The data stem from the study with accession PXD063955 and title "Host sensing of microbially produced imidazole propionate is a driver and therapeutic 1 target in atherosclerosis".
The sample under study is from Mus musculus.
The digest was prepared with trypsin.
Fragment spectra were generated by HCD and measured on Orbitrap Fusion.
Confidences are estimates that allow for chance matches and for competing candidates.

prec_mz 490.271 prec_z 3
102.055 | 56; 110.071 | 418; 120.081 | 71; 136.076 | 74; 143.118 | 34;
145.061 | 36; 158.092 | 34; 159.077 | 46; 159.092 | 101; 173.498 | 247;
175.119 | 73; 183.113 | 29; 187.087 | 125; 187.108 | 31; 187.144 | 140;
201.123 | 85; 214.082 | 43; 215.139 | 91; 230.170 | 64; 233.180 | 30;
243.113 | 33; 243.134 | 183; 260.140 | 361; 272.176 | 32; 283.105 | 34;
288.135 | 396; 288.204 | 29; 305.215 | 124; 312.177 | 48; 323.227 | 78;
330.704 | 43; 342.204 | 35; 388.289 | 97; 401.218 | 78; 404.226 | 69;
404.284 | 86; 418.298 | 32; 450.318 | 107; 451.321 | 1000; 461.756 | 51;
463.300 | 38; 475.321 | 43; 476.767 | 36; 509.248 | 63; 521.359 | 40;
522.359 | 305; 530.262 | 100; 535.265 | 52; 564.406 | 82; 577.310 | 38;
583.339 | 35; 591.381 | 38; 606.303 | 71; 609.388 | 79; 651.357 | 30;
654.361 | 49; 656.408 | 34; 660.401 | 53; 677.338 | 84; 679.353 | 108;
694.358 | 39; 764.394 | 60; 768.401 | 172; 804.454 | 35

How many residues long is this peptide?
Length: 11 residues.

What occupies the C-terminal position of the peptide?
It is lysine (K).

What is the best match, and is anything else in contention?
TWIEVSGSSAK[+304.2071] [confident]

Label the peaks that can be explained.
* 451.321 = y1
* 288.135 = b2
* 260.140 = a2
* 522.359 = y2
* 305.215 = whole tag
* 159.092 = W immonium
* 530.262 = b4
* 609.388 = y3
* 401.218 = b3
* 102.055 = E immonium
* 591.381 = y3-H2O
* 342.204 = internal-IEV

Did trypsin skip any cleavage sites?
No missed sites.